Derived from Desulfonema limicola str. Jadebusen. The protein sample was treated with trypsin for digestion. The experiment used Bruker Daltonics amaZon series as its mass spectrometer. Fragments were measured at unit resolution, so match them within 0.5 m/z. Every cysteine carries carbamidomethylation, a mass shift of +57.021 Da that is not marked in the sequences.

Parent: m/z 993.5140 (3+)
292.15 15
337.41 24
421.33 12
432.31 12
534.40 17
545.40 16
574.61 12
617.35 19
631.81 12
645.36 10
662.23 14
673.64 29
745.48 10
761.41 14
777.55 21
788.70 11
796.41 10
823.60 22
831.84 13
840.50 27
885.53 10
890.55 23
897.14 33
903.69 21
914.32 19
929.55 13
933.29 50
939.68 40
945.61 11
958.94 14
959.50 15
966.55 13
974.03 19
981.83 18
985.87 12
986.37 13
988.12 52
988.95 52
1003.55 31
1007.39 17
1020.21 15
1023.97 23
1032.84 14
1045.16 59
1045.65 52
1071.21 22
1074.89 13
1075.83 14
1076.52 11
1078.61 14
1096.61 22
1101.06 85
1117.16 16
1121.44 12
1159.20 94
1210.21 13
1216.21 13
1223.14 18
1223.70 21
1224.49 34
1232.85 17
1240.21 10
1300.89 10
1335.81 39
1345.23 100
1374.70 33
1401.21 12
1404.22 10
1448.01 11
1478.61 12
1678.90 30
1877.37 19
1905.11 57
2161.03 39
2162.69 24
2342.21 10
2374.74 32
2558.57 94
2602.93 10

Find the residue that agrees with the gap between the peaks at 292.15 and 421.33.
It works out to 129.18, which fits glutamate (E) (residue mass 129.04).

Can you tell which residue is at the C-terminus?
The residue is arginine (R).

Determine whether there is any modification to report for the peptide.
No reportable modification.

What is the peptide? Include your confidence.
YKELQDIIAILGMEELSEDDKLTVGR, 0.99

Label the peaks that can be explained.
432.31: y4; 545.40: y5; 673.64: y6; 337.41: y6(2+); 788.70: y7; 903.69: y8; 1032.84: y9; 1232.85: y11; 1678.90: y15; 1905.11: y17; 1045.16: y19(2+); 1159.20: y21(2+); 1223.14: y22(2+); 2558.57: y23; 292.15: b2; 421.33: b3; 534.40: b4; 662.23: b5; 777.55: b6; 890.55: b7; 1003.55: b8; 1074.89: b9; 1300.89: b11; 974.03: b17(2+); 1374.70: b24(2+); 885.53: y8-H2O; 645.36: b5-NH3

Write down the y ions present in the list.
y4, y5, y6, y7, y8, y9, y11, y15, y17, y19, y21, y22 and y23.